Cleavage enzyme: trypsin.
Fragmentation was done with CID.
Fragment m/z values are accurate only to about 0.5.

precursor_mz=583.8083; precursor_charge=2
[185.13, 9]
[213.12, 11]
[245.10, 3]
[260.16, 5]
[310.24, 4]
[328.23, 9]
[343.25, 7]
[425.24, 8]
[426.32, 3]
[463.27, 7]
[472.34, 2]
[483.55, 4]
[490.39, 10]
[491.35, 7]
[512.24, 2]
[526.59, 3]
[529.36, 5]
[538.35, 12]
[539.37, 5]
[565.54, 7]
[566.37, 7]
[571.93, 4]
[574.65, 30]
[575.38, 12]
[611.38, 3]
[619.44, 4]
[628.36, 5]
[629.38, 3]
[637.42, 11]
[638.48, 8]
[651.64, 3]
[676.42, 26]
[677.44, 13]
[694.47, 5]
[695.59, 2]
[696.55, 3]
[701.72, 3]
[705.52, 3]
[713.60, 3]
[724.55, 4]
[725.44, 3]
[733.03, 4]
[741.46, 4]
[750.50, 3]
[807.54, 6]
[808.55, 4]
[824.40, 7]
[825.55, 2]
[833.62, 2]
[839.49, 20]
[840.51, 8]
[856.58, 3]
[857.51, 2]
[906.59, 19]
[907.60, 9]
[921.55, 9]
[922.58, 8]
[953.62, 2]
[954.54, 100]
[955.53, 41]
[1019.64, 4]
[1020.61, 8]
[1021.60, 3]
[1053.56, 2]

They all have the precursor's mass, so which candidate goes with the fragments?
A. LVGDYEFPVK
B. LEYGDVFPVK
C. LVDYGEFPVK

The answer is C.

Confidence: very high
Fragment matches:
185.13,a2
213.12,b2
328.23,b3
343.25,y3
463.27,a4
472.34,y4-18
490.39,y4
491.35,b4
574.65,precursor-18(2+)
619.44,y5
676.42,y6
824.40,b7
825.55,b7 13C
839.49,y7
840.51,y7 13C
921.55,b8
954.54,y8
955.53,y8 13C
1020.61,b9
1021.60,b9 13C
1053.56,y9